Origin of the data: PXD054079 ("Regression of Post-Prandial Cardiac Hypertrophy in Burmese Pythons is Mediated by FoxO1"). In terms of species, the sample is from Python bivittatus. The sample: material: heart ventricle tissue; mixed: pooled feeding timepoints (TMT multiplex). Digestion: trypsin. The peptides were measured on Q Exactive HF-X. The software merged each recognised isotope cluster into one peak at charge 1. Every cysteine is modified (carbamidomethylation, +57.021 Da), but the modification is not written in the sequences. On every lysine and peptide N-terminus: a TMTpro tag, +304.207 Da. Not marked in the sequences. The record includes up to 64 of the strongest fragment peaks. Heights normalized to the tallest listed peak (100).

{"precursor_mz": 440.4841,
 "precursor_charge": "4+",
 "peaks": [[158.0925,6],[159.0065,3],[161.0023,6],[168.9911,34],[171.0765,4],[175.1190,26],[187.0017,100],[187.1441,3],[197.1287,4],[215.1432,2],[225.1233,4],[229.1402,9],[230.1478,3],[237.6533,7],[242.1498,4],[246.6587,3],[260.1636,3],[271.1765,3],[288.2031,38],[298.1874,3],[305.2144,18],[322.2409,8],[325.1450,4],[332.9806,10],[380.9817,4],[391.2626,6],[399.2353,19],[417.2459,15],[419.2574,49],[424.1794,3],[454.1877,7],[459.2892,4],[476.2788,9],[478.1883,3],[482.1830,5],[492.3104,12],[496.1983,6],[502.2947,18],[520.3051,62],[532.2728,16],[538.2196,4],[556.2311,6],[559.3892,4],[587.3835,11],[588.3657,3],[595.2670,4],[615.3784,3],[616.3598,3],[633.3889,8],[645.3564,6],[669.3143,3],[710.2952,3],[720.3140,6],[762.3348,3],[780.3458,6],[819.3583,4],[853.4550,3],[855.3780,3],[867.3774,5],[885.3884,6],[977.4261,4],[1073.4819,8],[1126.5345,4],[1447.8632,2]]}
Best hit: NTLLQSELDELR with an aluminium ion in place of three protons (+23.958 Da) (unlocalised) (confidence 90%)
Protein: Myosin heavy chain, cardiac muscle isoform isoform X3 (LOC103050634, A0A9F2QWV4)
Location: 1768-1779
Taxon: Python bivittatus
Precursor neutral mass: 1757.907 Da
Fragment assignments:
m/z 158.0925: y1-NH3
m/z 175.1190: y1
m/z 242.1498: internal LQ
m/z 271.1765: y2-NH3
m/z 288.2031: y2
m/z 305.2144: intact tag
m/z 391.2626: a1
m/z 399.2353: y3-H2O
m/z 417.2459: y3
m/z 419.2574: b1
m/z 482.1830: internal LQSE[+23.9581]
m/z 492.3104: a2
m/z 502.2947: b2-H2O
m/z 520.3051: b2
m/z 532.2728: y4
m/z 615.3784: b3-H2O
m/z 616.3598: b3-NH3
m/z 633.3889: b3
m/z 645.3564: y5
m/z 780.3458: y6-H2O
m/z 867.3774: y7-H2O
m/z 885.3884: y7
m/z 1126.5345: y9